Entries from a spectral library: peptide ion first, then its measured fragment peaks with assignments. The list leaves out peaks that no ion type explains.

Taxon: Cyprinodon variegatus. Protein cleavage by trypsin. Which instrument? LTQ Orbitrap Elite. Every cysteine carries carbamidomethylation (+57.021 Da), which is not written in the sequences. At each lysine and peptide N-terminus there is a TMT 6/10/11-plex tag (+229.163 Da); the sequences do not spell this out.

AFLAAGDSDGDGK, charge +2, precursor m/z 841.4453
```text
120.081: 4 "Imm-F"
230.170: 100 "intact tag"
273.212: 33 "a1"
301.207: 57 "b1"
376.276: 12 "y1"
420.281: 22 "a2"
433.297: 43 "y2"
448.275: 59 "b2"
533.364: 14 "a3"
548.321: 3 "y3"
561.360: 36 "b3"
605.346: 23 "y4"
632.396: 28 "b4"
703.433: 8 "b5"
720.370: 5 "y5"
760.446: 4 "b6"
807.399: 11 "y6"
875.479: 9 "b7"
1050.483: 6 "y9"
1077.534: 4 "b9"
1121.530: 4 "y10"
1681.867: 13 "precursor"
```
ID confidence: high, 99%

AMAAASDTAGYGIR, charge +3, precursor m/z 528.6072
```text
136.076: 4 "Imm-Y"
175.119: 4 "y1"
230.170: 100 "intact tag"
271.177: 1 "y2-NH3"
273.213: 2 "a1"
278.114: 2 "GYG internal"
301.208: 4 "b1"
328.199: 2 "y3-NH3"
345.225: 2 "y3"
404.253: 1 "a2"
432.248: 9 "b2"
475.290: 3 "a3"
503.285: 19 "b3"
508.288: 2 "y4"
546.328: 2 "a4"
565.310: 11 "y5"
574.322: 18 "b4"
617.365: 1 "a5"
636.347: 7 "y6"
645.360: 6 "b5"
714.380: 1 "b6-H2O"
732.389: 1 "b6"
737.393: 4 "y7"
847.417: 2 "b7"
852.417: 2 "y8"
921.440: 1 "y9-H2O"
939.449: 1 "y9"
```
ID confidence: high, 99%